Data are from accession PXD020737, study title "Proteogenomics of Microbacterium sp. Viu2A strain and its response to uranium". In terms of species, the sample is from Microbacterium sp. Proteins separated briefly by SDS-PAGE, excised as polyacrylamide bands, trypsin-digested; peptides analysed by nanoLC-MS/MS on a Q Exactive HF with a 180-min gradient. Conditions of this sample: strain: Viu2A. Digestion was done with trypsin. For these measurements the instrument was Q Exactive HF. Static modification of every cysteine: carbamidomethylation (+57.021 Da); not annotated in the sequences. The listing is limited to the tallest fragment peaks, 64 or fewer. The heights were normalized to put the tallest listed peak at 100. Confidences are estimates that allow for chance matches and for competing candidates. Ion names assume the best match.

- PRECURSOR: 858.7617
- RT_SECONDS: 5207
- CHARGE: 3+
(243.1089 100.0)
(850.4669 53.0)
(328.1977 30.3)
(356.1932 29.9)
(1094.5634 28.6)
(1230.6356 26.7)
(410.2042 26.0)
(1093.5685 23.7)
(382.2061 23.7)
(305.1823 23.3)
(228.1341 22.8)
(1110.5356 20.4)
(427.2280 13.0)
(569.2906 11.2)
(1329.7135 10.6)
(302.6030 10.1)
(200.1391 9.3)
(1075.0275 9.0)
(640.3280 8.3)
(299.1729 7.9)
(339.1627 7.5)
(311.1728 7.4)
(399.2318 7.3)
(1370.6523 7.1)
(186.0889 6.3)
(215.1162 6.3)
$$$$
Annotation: 305.18 (y3 +GTK), 569.29 (y5 +TY), 640.33 (y6 +A), 850.47 (y8 +PL), 1093.57 (y10 +GW), 1230.64 (y11 +H), 1329.71 (y12 +V), 243.11 (b3 +GAN), 356.19 (b4 +L), 427.23 (b5 +A), 339.16 (b4-NH3), 410.20 (b5-NH3), 215.12 (a3), 328.20 (a4), 186.09 (int AN), 200.14 (int NL-CO), 228.13 (int NL), 299.17 (int ANL), 1094.56 (y10 isotope)
Shortlist:
#1 GANLAMEEVDSKVHGWPLATYGTK - good, 90%
Modifications: none; Formula: C114H176N30O36S; Theoretical neutral mass: 2573.2584 Da; Mass error: +1.9 ppm; Explained intensity: 84%; Cleavages seen: 10 of 23; Order not fixed by the main ion series: G1-N3, M6-K12, G15-W16, P17-L18, T20-Y21, G22-K24